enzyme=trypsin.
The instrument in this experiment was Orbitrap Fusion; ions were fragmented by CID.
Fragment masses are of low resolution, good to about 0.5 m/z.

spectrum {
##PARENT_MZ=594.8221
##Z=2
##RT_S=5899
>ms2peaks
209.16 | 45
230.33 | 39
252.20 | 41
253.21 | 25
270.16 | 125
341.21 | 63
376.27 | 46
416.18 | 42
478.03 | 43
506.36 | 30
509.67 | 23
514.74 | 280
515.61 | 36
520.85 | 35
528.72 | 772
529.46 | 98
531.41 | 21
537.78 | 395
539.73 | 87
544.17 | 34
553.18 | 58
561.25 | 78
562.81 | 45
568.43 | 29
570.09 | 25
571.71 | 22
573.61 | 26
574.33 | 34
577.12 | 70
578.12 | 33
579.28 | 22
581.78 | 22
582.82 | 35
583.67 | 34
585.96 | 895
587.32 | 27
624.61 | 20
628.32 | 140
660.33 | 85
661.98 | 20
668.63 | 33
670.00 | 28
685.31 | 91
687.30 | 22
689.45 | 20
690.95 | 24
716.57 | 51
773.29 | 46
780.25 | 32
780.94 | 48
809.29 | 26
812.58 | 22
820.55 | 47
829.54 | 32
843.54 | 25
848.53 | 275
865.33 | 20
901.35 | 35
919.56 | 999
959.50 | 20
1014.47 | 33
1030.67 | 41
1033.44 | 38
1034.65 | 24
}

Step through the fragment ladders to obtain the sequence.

Precursor record: m/z 594.8221 | charge 2+ | neutral mass 1187.630 Da.

From the C-terminus, the y series, with water plus one proton (19.018) as its origin:
y2 270.16: +251.14 = a gap, perhaps H + N
y3 341.21: +71.05 = A
y5 561.25: +220.04 = a gap, perhaps G + Y
y6 660.33: +99.08 = V
Subtract the last y ion from the whole peptide (MH+): 528.31 = a gap, perhaps L/I + W, after taking off the terminal +229.16

b ladder from the N-terminus, baseline proton = 1.007:
b1 416.18: +415.17 = W with the terminal +229.16
b2 529.46: +113.28 = L/I
b3 628.32: +98.86 = V
b4 685.31: +56.99 = G
b5 848.53: +163.22 = Y
b6 919.56: +71.03 = A
Last b ion to whole peptide (MH+, less water): 251.07 = a gap, perhaps H + N

From these steps alone: [TMT6plex]-WLVGYA[gap 251.14]. Leu and Ile weigh the same, so both are written L.

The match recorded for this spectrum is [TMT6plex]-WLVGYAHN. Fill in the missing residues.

- HN: calculated 251.102, observed 251.14
Peptide mass: 1187.629 Da (calculated).

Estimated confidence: 99%
Assigned peaks:
919.56  b6
585.96  parent-H2O++
528.72  b7++
848.53  b5
628.32  b3
270.16  y2
529.46  b2
685.31  b4
660.33  y6
561.25  y5
341.21  y3
820.55  a5
416.18  b1
252.20  y2-H2O